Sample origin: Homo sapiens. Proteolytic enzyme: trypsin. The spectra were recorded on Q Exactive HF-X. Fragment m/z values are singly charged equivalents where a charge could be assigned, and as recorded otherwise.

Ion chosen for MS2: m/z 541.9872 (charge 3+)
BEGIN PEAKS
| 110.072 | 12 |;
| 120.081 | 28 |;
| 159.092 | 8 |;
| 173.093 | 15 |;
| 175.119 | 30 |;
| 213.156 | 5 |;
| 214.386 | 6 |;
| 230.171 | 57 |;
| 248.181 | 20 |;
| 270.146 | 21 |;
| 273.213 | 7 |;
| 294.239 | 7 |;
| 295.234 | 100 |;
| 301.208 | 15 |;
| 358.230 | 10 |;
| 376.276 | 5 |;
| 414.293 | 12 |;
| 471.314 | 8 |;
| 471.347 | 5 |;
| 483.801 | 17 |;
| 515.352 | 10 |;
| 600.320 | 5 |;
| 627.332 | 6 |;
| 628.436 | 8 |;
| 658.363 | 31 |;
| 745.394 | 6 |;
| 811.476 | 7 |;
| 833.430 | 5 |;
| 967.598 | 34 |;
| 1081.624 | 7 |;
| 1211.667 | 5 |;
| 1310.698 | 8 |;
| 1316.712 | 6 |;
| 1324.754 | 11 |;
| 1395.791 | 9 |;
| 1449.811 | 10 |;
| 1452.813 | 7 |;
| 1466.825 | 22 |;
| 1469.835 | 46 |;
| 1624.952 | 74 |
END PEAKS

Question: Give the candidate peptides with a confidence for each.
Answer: [+229.1629]-ALEDSSFLK[+229.1629]R
Probability correct: 0.99

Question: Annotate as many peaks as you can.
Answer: y1 = 175.119, y6(2+) = 483.801, y7 = 1081.624, b1 = 301.208, b2 = 414.293, b4 = 658.363, b5 = 745.394, y2-NH3 = 515.352, y3-NH3 = 628.436, a1 = 273.213, immonium F = 120.081, cleaved tag = 230.171

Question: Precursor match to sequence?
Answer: Computed m/z 541.9872, giving 0.0 ppm error.

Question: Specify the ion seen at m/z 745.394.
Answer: m/z 745.394 corresponds to b5, i.e. the first 5 residues (ALEDS), charge 1+.